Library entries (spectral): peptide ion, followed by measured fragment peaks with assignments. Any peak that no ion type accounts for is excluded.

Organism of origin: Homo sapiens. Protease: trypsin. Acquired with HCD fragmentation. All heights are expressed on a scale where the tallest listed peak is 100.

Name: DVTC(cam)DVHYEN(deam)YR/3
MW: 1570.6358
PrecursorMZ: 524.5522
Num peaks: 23
110.071 9 imm H
136.076 12 imm Y
158.093 5 y1-NH3
175.119 22 y1
187.108 68 a2
215.103 8 b2
237.135 4 internal-VH
262.085 5 internal-TC(cam)
276.065 4 internal-C(cam)D
301.128 3 internal-HY
321.156 14 y2-NH3
338.182 100 y2
377.112 15 internal-TC(cam)D
441.690 9 y6 2+
453.209 7 y3
491.224 3 y7 2+
545.199 6 internal-HYEN(deam)
582.252 6 y4
628.754 4 y9 2+
679.277 5 y10 2+
745.315 17 y5
882.373 12 y6
1096.469 5 y8
ID confidence: firm

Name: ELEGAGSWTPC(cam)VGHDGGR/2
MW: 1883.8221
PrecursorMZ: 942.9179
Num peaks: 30
101.071 13 internal-GA-CO
102.055 4 a1
110.071 4 imm H
129.066 3 internal-GA
175.119 5 y1
187.070 4 internal-EG
215.138 15 a2
225.123 3 b2-H2O
243.133 5 b2
289.162 19 y3
354.163 3 b3-H2O
404.189 3 y4
411.182 4 b4-H2O
482.222 4 b5-H2O
528.237 3 y10 2+
557.258 3 b6
598.268 26 y6
757.333 5 y15 2+
812.848 6 y16-H2O 2+
821.850 12 y16 2+
878.393 3 y17 2+
913.393 11 b9-H2O
933.907 28 p-H2O 2+
954.416 100 y9
1055.467 32 y10
1241.551 33 y11
1328.571 13 y12
1385.602 29 y13
1456.622 4 y14
1513.644 5 y15
ID confidence: firm

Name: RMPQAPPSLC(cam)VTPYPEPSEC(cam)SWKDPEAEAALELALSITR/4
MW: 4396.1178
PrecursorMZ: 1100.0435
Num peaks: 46
133.043 15 imm C(cam)
136.076 12 imm Y
175.120 11 y1
199.108 9 internal-TP
201.124 11 internal-SL
227.103 16 internal-PE
233.129 26 internal-PY-CO
261.124 14 internal-PY
276.167 7 y2
288.149 11 b2
361.154 11 internal-SLC(cam)
389.253 9 y3
476.283 20 y4
480.756 9 b9-H2O 2+
513.261 7 b4
556.301 11 a5
569.779 27 b10 2+
584.298 53 b5
589.369 19 y5
619.314 24 b11 2+
660.404 26 y6
660.835 8 b12-H2O 2+
669.837 64 b12 2+
718.362 7 b13 2+
773.491 20 y7
799.893 14 b14 2+
865.434 7 b8
902.534 22 y8
933.795 9 y25 3+
978.519 21 b9
1015.613 9 y9
1020.502 15 y27 3+
1054.187 9 y28 3+
1086.661 9 y10
1138.547 19 b10
1157.711 6 y11
1237.620 16 b11
1287.138 21 y23 2+
1338.662 41 b12
1400.168 43 y25 2+
1481.719 9 y26 2+
1530.227 46 y27 2+
1530.729 100 y27 2+ iso1
1580.749 11 y28 2+
1583.869 19 y15
1598.788 12 b14
ID confidence: firm

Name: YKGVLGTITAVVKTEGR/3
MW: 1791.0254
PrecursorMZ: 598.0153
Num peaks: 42
129.102 100 internal-GV-CO
136.076 10 imm Y
157.097 3 internal-GV
175.119 3 y1
232.140 24 y2
254.149 6 internal-LGT-H2O
270.181 4 internal-GVL
272.160 7 internal-LGT
275.138 7 b2-NH3
285.191 4 internal-KGV
292.165 17 b2
361.182 6 y3
394.733 3 y7 2+
398.275 3 internal-KGVL
420.260 3 a4
430.253 4 y8 2+
448.254 3 b4
462.229 23 y4
480.777 10 y9 2+
537.317 8 y10 2+
543.660 8 y16 3+
543.994 10 y16 3+ iso1
561.341 3 b5
587.843 6 y11 2+
590.324 31 y5
607.350 4 y12-H2O 2+
616.353 20 y12 2+
663.888 6 y13-H2O 2+
672.893 20 y13 2+
689.392 42 y6
719.413 3 b7
741.934 6 y15-H2O 2+
750.941 22 y15 2+
771.430 3 y7-NH3
788.461 27 y7
814.988 3 y16 2+
859.496 19 y8
960.546 32 y9
1004.581 4 b10
1073.631 9 y10
1174.674 3 y11
1231.698 9 y12
ID confidence: firm